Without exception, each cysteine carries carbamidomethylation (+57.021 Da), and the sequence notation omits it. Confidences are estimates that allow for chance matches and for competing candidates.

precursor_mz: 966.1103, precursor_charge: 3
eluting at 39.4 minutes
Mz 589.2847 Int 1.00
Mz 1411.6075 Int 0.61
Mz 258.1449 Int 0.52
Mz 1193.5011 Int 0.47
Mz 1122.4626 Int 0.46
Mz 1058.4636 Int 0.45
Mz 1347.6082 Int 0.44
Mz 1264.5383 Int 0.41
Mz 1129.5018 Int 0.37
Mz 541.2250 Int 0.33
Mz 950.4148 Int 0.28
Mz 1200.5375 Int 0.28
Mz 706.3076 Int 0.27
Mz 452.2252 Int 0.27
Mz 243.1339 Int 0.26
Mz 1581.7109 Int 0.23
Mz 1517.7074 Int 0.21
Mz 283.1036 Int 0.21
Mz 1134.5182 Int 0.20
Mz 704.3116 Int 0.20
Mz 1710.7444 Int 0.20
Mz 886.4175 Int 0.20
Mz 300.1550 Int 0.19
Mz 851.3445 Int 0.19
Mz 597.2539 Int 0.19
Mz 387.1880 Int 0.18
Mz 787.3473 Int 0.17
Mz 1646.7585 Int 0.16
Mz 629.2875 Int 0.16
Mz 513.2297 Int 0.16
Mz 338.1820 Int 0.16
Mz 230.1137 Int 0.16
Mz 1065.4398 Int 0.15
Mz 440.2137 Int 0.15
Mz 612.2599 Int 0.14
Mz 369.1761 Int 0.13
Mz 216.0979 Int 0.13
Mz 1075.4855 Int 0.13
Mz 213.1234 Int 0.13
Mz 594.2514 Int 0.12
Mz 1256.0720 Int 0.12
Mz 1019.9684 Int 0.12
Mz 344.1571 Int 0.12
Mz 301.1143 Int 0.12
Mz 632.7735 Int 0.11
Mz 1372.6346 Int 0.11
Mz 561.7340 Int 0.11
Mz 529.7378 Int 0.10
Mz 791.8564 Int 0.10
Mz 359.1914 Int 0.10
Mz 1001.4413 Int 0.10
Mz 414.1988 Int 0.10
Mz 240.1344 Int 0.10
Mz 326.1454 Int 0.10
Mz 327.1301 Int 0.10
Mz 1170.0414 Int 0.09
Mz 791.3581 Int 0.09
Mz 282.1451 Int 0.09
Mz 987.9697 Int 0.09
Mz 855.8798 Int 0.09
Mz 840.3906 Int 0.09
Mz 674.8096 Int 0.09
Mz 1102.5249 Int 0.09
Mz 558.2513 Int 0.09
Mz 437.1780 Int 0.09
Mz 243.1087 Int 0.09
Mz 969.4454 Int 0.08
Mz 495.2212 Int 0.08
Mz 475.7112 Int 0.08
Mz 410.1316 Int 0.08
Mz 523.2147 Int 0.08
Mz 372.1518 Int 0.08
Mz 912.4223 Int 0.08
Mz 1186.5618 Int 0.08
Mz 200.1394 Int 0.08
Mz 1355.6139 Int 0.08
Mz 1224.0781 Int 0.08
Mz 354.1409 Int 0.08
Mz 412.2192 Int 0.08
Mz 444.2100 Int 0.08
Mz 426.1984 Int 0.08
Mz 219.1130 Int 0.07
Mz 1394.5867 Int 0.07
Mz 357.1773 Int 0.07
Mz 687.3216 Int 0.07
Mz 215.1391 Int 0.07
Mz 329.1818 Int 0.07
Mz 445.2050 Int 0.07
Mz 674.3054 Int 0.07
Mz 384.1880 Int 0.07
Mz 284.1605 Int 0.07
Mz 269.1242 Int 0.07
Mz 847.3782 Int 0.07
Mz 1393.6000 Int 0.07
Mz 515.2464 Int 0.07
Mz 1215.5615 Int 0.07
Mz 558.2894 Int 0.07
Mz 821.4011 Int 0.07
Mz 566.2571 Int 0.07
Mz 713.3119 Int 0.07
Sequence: SGLEGNATQTNIEGIFAAGDVM(+15.99)DHNYR (confidence 99%)
Theoretical neutral mass: 2895.3093 Da
Precursor error: -0.1 ppm
Intensity explained: 87%
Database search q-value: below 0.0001
Source protein: Thioredoxin reductase (trxB, B6ENM9)
Protein's organism: Aliivibrio salmonicida
Neutral mass: 2895.309 Da
Residues whose order the peaks leave open: S1-L3, T8-Q9, Y26-R27
Fragment assignments: 338.1820: y_2; 452.2252: y_3; 589.2847: y_4; 704.3116: y_5; 851.3445: y_6; 950.4148: y_7; 475.7112: y_7(2+); 1065.4398: y_8; 1122.4626: y_9; 561.7340: y_9(2+); 1193.5011: y_10; 597.2539: y_10(2+); 1264.5383: y_11; 632.7735: y_11(2+); 1411.6075: y_12; 706.3076: y_12(2+); 1581.7109: y_14; 791.3581: y_14(2+); 1710.7444: y_15; 855.8798: y_15(2+); 912.4223: y_16(2+); 969.4454: y_17(2+); 1019.9684: y_18(2+); 1134.5182: y_20(2+); 1170.0414: y_21(2+); 258.1449: b_3; 387.1880: b_4; 444.2100: b_5; 558.2513: b_6; 629.2875: b_7; 1186.5618: b_12; 1372.6346: b_14; 787.3473: y_6-CH4SO; 886.4175: y_7-CH4SO; 1001.4413: y_8-CH4SO; 1058.4636: y_9-CH4SO; 529.7378: y_9-CH4SO(2+); 1129.5018: y_10-CH4SO; 1200.5375: y_11-CH4SO; 1347.6082: y_12-CH4SO; 1393.6000: y_12-H2O; 1394.5867: y_12-NH3; 674.3054: y_12-CH4SO(2+); 1517.7074: y_14-CH4SO; 1646.7585: y_15-CH4SO; 987.9697: y_18-CH4SO(2+); 1075.4855: y_19-NH3(2+); 1102.5249: y_20-CH4SO(2+); 240.1344: b_3-H2O; 369.1761: b_4-H2O; 426.1984: b_5-H2O; 541.2250: b_6-NH3; 612.2599: b_7-NH3; 713.3119: b_8-NH3; 840.3906: b_9-H2O; 1355.6139: b_14-NH3; 359.1914: a_4; 215.1391: int LE-CO; 216.0979: int TN; 219.1130: int FA; 230.1137: int TQ; 243.1087: int GNA; 243.1339: int LE; 282.1451: int GLE-H2O; 283.1036: int EGN-H2O; 300.1550: int GLE; 301.1143: int EGN; 326.1454: int QTN-H2O; 329.1818: int TNI; 344.1571: int QTN; 357.1773: int NIE; 372.1518: int EGNA; 414.1988: int LEGN; 445.2050: int TQTN; 674.8096: y_12-CH4SO(2+) M+1; 791.8564: y_14(2+) M+1

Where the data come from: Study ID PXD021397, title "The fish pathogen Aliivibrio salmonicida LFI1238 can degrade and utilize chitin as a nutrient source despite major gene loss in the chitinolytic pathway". The sample was sourced from Aliivibrio salmonicida LFI1238. Conditions of this sample: strain: LFI1238; medium: minimal medium with 1% beta-chitin as sole carbon source; time: mid-exponential phase. Digestion of the proteins employed trypsin. The measurements used Q Exactive as the mass spectrometer and HCD for fragmentation.